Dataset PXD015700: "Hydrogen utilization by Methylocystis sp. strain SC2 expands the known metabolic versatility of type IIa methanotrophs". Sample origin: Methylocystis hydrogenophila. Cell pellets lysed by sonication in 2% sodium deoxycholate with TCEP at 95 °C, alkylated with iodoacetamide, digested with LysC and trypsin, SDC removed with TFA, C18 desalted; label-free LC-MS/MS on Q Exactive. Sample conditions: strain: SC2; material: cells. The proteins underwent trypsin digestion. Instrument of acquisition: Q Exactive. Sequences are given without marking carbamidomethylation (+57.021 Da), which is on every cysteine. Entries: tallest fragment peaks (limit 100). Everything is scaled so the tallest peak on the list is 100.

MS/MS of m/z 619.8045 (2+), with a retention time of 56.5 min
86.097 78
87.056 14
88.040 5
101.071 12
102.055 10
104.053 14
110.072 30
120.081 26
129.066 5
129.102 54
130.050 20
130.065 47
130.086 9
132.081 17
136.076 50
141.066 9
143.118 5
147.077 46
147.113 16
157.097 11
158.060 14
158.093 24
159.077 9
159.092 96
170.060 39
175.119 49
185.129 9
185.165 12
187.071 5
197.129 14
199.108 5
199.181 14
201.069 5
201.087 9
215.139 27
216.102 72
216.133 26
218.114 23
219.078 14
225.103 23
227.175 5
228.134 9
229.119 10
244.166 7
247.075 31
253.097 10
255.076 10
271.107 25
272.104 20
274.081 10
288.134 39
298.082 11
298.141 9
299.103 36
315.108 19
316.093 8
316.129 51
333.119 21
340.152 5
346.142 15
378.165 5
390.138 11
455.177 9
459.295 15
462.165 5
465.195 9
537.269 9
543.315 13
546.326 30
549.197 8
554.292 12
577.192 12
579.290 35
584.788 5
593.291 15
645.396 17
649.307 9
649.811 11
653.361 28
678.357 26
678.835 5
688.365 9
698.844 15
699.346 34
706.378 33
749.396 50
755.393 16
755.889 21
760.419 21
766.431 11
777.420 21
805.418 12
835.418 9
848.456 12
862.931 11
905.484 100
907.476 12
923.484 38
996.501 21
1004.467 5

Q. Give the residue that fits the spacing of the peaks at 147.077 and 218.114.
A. The peaks are 71.037 apart, matching alanine (A) with residue mass 71.037.

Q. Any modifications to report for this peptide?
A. No reportable modification.

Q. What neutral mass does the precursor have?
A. The calculation (m/z − 1.00728) × 2 returns 1237.594 Da.

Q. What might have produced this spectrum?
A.
1. WEYDVSKIAQ | 99%

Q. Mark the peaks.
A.
  147.077 y(1)
  218.114 y(2)
  459.295 y(4)
  546.326 y(5)
  645.396 y(6)
  760.419 y(7)
  923.484 y(8)
  316.129 b(2)
  129.066 y(1)-H2O
  130.050 y(1)-NH3
  201.087 y(2)-NH3
  905.484 y(8)-H2O
  1004.467 b(8)-NH3
  288.134 a(2)
  378.165 int(YDV)
  86.097 immonium L/I
  88.040 immonium D
  101.071 immonium Q
  102.055 immonium E
  136.076 immonium Y
  159.092 immonium W

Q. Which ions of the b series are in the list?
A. b2.

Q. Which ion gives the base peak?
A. At m/z 905.484 the ion is y(8)-H2O, which denotes the last 8 residues (YDVSKIAQ), charge 1+ after loss of water.